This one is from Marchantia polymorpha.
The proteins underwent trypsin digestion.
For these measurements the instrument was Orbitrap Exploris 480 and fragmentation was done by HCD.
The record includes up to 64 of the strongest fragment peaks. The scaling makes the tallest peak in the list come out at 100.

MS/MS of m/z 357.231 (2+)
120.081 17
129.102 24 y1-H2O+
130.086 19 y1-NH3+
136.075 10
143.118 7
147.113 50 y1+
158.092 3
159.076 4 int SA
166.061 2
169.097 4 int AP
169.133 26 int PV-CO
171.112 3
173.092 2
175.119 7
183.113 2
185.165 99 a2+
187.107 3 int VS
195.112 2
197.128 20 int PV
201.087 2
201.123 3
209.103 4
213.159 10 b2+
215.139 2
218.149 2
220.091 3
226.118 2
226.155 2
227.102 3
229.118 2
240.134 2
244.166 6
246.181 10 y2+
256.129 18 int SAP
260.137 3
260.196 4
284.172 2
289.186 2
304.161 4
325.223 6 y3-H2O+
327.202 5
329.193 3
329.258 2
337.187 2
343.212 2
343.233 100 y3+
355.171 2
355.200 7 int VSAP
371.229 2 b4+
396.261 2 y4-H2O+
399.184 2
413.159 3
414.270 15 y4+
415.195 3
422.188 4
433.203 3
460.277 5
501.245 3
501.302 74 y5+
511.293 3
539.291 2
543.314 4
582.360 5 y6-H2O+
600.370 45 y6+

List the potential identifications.
IVSAPVK (confidence 99%)

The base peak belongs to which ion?
The identity of the m/z 343.233 peak is y3+: the last 3 residues (PVK), charge 1+.

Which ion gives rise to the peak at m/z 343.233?
The m/z 343.233 peak is y3+, meaning the last 3 residues (PVK), charge 1+.

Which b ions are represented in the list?
b2 and b4.